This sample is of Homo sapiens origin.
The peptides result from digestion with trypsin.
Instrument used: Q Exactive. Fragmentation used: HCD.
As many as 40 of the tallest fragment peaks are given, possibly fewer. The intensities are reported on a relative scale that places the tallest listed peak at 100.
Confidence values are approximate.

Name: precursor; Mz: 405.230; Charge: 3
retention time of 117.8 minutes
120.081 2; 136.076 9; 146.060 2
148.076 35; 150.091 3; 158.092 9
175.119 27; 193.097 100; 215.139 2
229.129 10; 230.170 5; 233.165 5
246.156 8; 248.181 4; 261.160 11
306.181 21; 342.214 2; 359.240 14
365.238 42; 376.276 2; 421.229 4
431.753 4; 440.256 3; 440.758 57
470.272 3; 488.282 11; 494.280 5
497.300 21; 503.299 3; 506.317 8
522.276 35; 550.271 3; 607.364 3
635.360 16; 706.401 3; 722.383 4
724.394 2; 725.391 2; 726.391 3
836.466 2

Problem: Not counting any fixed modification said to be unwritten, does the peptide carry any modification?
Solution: Yes. Modification(s): a TMT 6/10/11-plex tag on the N-terminus.

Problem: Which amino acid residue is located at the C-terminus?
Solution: Residue: arginine (R).

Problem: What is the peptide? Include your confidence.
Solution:
1) (tmt)-LYESLGFR	95%

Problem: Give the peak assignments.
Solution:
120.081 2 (imm. F); 136.076 9 (imm. Y); 146.060 2 (unassigned)
148.076 35 (unassigned); 150.091 3 (unassigned); 158.092 9 (y1-NH3)
175.119 27 (y1); 193.097 100 (unassigned); 215.139 2 (unassigned)
229.129 10 (unassigned); 230.170 5 (intact tag); 233.165 5 (unassigned)
246.156 8 (unassigned); 248.181 4 (unassigned); 261.160 11 (unassigned)
306.181 21 (unassigned); 342.214 2 (unassigned); 359.240 14 (unassigned)
365.238 42 (unassigned); 376.276 2 (unassigned); 421.229 4 (unassigned)
431.753 4 (unassigned); 440.256 3 (unassigned); 440.758 57 (unassigned)
470.272 3 (unassigned); 488.282 11 (unassigned); 494.280 5 (unassigned)
497.300 21 (unassigned); 503.299 3 (unassigned); 506.317 8 (b2)
522.276 35 (unassigned); 550.271 3 (unassigned); 607.364 3 (a3)
635.360 16 (b3); 706.401 3 (unassigned); 722.383 4 (b4)
724.394 2 (unassigned); 725.391 2 (unassigned); 726.391 3 (unassigned)
836.466 2 (unassigned)

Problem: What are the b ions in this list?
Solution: b2, b3 and b4.